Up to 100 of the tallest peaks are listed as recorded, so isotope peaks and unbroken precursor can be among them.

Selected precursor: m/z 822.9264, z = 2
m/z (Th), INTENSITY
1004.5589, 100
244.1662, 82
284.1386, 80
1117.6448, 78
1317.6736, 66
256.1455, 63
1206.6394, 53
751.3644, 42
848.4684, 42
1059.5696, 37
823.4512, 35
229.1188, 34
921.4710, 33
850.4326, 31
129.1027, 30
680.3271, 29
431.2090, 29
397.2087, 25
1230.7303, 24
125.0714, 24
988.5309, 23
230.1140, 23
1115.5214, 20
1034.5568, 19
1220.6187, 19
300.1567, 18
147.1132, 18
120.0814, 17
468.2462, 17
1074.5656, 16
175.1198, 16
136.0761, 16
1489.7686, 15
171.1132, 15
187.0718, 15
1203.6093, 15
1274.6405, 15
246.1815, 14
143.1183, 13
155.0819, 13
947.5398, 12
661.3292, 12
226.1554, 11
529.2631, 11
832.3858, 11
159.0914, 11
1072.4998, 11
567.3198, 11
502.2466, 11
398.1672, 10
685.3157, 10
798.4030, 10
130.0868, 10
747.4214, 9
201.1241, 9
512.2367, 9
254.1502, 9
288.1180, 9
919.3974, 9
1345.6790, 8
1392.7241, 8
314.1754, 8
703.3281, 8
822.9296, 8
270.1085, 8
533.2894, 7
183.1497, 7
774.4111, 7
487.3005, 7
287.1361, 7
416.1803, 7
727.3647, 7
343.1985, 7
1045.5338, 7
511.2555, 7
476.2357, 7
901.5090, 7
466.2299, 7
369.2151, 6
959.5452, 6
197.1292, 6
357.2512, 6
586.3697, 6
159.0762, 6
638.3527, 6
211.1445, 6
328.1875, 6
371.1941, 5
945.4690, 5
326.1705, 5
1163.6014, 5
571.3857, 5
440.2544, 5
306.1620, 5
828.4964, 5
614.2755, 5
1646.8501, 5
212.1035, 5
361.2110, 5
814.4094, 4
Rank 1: IDVPGELAVAGFDDVK, 99%
PTMs: none
Bonds covered: 13 of 15
Species: Streptomyces rimosus
Observed mass: 1643.838 Da
Peak annotations:
- 147.11: y1 +K
- 246.18: y2 +V
- 361.21: y3 +D
- 476.24: y4 +D
- 680.33: y6 +GF
- 751.36: y7 +A
- 850.43: y8 +V
- 921.47: y9 +A
- 1034.56: y10 +L
- 1163.60: y11 +E
- 1220.62: y12 +G
- 1317.67: y13 +P
- 229.12: b2 +ID
- 328.19: b3 +V
- 129.10: y1-H2O
- 130.09: y1-NH3
- 343.20: y3-H2O
- 201.12: a2
- 814.41: precursor-NH3^2
- 822.93: precursor^2
- 254.15: internal VPG
- 300.16: internal GEL
- 371.19: internal GELA
- 397.21: internal PGEL
- 468.25: internal PGELA
- 120.08: imm. F

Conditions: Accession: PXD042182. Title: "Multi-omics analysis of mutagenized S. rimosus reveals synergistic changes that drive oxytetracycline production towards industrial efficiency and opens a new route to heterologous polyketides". The sample was taken from Streptomyces rimosus subsp. rimosus. Conditions of this sample: material: cells. The digest was prepared with trypsin. The experiment used Q Exactive HF as its mass spectrometer. Peaks come from MaxQuant's processed lists, in which most multiply charged fragments are given as 1+.